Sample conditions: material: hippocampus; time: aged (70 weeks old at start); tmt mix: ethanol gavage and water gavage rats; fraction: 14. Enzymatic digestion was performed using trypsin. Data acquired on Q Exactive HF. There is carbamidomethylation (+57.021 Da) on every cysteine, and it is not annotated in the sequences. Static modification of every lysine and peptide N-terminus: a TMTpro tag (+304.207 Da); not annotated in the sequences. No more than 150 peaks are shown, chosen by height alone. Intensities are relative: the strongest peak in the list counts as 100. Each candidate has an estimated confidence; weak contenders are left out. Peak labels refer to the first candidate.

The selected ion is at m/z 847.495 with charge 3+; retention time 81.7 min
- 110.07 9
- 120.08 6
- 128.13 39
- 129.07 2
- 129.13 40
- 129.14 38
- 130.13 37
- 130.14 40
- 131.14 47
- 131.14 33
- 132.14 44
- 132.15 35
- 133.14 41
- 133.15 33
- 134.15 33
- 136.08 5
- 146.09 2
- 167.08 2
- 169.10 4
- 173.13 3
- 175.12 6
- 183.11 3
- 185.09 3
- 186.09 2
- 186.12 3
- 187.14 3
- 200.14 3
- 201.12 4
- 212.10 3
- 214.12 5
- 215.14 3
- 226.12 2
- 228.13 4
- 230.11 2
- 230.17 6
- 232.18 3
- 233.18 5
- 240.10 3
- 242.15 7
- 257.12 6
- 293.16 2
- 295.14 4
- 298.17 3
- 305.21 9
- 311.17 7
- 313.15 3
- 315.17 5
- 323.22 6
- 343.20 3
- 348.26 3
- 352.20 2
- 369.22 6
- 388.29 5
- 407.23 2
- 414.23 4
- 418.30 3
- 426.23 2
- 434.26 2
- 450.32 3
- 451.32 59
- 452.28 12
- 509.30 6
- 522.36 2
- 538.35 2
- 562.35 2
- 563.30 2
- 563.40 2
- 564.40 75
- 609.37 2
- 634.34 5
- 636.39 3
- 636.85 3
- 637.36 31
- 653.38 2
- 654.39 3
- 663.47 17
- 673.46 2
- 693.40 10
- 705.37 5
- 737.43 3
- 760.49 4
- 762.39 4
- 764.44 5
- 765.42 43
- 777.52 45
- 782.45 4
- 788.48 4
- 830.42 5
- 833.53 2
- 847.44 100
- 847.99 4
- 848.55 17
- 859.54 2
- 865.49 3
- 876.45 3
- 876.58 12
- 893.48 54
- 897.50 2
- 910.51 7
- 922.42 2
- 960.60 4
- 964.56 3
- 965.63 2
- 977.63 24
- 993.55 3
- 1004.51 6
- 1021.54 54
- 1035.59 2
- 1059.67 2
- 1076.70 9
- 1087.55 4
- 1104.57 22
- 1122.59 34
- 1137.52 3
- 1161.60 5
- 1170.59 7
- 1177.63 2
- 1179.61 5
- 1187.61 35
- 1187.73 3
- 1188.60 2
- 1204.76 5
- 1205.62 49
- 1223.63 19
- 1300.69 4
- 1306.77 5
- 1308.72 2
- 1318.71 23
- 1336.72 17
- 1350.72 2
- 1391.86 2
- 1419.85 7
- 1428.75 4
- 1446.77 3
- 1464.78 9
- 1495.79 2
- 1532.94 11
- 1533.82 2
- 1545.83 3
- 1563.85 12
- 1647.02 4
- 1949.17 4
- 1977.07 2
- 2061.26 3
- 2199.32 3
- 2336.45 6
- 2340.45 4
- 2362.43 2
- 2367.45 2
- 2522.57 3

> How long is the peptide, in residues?
17 residues long.

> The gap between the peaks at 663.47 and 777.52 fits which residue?
Peak-to-peak difference 114.05; matches asparagine (N), residue mass 114.04.

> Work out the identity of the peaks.
* 451.32 = y1 +K
* 564.40 = y2 +I
* 663.47 = y3 +V
* 777.52 = y4 +N
* 876.58 = y5 +V
* 977.63 = y6 +T
* 1076.70 = y7 +V
* 1204.76 = y8 +Q
* 452.28 = b1 +F
* 509.30 = b2 +G
* 637.36 = b3 +Q
* 765.42 = b4 +Q
* 893.48 = b5 +Q
* 1021.54 = b6 +Q
* 1122.59 = b7 +T
* 1223.63 = b8 +T
* 1336.72 = b9 +L
* 1464.78 = b10 +Q
* 1563.85 = b11 +V
* 1977.07 = b15
* 760.49 = y4-NH3
* 960.60 = y6-NH3
* 1059.67 = y7-NH3
* 1187.73 = y8-NH3
* 876.45 = b5-NH3
* 1004.51 = b6-NH3
* 1104.57 = b7-H2O
* 1205.62 = b8-H2O
* 1318.71 = b9-H2O
* 1446.77 = b10-H2O
* 1545.83 = b11-H2O
* 609.37 = a3
* 737.43 = a4
* 865.49 = a5
* 993.55 = a6
* 1308.72 = a9
* 173.13 = int(VT-CO)
* 183.11 = int(VT-H2O)
* 186.09 = int(GQ)
* 186.12 = int(VN-CO)
* 187.14 = int(TL-CO)
* 200.14 = int(QV-CO)
* 201.12 = int(VT)
* 212.10 = int(QT-H2O)
* 214.12 = int(VN)
* 215.14 = int(TL)
* 228.13 = int(QV)
* 230.11 = int(QT)
* 242.15 = int(LQ)
* 257.12 = int(QQ)
* 315.17 = int(TVN)
* 343.20 = int(TLQ)
* 414.23 = int(VTVN)
* 120.08 = Imm-F
* 305.21 = whole tag
* 128.13 = reporter ion
* 129.13 = reporter ion
* 129.14 = reporter ion
* 130.13 = reporter ion
* 130.14 = reporter ion
* 131.14 = reporter ion
* 131.14 = reporter ion
* 132.14 = reporter ion
* 132.15 = reporter ion
* 133.14 = reporter ion
* 133.15 = reporter ion
* 134.15 = reporter ion

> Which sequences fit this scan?
FGQQQQTTLQVTVNVIK
Assignment confidence: 0.99

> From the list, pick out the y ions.
y1, y2, y3, y4, y5, y6, y7 and y8.

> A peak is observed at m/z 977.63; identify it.
m/z 977.63 is y6: the last 6 residues (TVNVIK), charge 1+.